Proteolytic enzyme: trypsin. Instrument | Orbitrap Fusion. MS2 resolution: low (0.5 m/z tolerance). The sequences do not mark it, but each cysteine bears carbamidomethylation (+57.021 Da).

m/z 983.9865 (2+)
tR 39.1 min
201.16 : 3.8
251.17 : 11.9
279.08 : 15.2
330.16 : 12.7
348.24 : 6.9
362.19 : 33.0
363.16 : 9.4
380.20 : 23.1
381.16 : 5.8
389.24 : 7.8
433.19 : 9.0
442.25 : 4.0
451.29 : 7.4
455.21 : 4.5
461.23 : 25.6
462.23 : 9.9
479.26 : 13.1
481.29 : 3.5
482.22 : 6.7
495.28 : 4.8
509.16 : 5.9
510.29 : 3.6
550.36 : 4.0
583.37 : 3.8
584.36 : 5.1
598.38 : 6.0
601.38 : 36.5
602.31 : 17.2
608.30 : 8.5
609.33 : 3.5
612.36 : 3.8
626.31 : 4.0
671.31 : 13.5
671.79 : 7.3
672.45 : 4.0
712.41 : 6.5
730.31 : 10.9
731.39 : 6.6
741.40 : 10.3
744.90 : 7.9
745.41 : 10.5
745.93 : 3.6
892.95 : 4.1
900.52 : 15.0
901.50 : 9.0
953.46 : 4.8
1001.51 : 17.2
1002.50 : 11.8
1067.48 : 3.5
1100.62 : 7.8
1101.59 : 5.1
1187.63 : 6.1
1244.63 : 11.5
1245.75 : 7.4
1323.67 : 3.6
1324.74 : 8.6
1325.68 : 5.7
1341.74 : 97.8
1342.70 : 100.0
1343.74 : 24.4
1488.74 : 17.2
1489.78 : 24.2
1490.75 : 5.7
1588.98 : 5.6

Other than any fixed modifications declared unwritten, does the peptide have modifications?
No, none.

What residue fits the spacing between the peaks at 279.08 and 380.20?
The gap is 101.12, which matches threonine (T), residue mass 101.05.

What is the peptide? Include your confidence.
* MFTVFPGSVTGIEPDNQK - near certain, 99%

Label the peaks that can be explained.
389.24,y(3)
601.38,y(5)
730.31,y(6)
900.52,y(8)
1001.51,y(9)
1100.62,y(10)
1187.63,y(11)
1244.63,y(12)
1341.74,y(13)
671.31,y(13)(2+)
1488.74,y(14)
744.90,y(14)(2+)
279.08,b(2)
380.20,b(3)
479.26,b(4)
626.31,b(5)
1067.48,b(10)
583.37,y(5)-18
584.36,y(5)-17
712.41,y(6)-18
1323.67,y(13)-18
1324.74,y(13)-17
362.19,b(3)-18
461.23,b(4)-18
608.30,b(5)-18
251.17,a(2)
451.29,a(4)
598.38,a(5)
363.16,b(3)-18 M+1
381.16,b(3) M+1
462.23,b(4)-18 M+1
602.31,y(5) M+1
731.39,y(6) M+1
901.50,y(8) M+1
1002.50,y(9) M+1
1101.59,y(10) M+1
1245.75,y(12) M+1
1325.68,y(13)-17 M+1
1342.70,y(13) M+1